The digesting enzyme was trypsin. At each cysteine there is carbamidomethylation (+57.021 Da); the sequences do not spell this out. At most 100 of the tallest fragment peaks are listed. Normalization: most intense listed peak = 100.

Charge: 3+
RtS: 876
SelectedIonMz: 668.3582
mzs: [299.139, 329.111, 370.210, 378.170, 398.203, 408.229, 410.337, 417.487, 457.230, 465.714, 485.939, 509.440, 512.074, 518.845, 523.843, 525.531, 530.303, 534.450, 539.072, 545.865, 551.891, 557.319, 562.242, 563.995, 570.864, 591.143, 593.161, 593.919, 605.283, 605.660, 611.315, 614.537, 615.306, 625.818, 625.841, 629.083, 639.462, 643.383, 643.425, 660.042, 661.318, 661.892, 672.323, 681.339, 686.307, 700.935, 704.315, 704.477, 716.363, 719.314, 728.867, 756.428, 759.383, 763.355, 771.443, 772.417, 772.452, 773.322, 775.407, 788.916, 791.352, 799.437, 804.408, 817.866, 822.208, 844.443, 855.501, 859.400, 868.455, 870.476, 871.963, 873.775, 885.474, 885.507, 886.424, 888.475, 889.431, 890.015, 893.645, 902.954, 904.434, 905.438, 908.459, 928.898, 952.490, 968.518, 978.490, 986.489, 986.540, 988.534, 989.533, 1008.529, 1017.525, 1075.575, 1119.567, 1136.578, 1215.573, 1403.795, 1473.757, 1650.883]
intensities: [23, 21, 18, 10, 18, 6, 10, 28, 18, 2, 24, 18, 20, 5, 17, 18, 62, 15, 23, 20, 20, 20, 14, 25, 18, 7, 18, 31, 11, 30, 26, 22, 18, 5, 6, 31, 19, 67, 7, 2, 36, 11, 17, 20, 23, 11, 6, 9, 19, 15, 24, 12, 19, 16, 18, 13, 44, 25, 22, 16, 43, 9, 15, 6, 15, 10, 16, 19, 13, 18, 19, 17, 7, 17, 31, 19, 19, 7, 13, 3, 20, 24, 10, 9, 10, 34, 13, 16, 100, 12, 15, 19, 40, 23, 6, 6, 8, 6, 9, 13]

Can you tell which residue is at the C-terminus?
Arginine, R.

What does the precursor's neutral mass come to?
First m/z − 1.00728, then × 3: 2002.053 Da.

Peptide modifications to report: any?
No, none to report.

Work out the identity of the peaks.
| m/z | ion |
|---|---|
| 370.210 | int. QLQ |
| 530.303 | y4 |
| 643.383 | y5 |
| 661.318 | int. PDFTSL |
| 672.323 | b12-NH3++ |
| 686.307 | b6-H2O |
| 704.315 | b6 |
| 728.867 | b13-NH3++ |
| 763.355 | a7 |
| 771.443 | y6 |
| 791.352 | b7 |
| 868.455 | y7-NH3 |
| 871.963 | y15-NH3++ |
| 885.474 | y7 |
| 886.424 | b8-H2O |
| 904.434 | b8 |
| 968.518 | y8-H2O |
| 986.540 | y8 |
| 1017.525 | b9 |
| 1215.573 | b11-NH3 |
| 1473.757 | b13 |

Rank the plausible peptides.
KDPDFTSLLTNQLQVQR
Confidence: 0.99

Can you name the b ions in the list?
b6, b7, b8, b9 and b13.

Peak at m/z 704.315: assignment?
m/z: 704.315 | Ion: b6 | Description: the first 6 residues (KDPDFT), charge 1+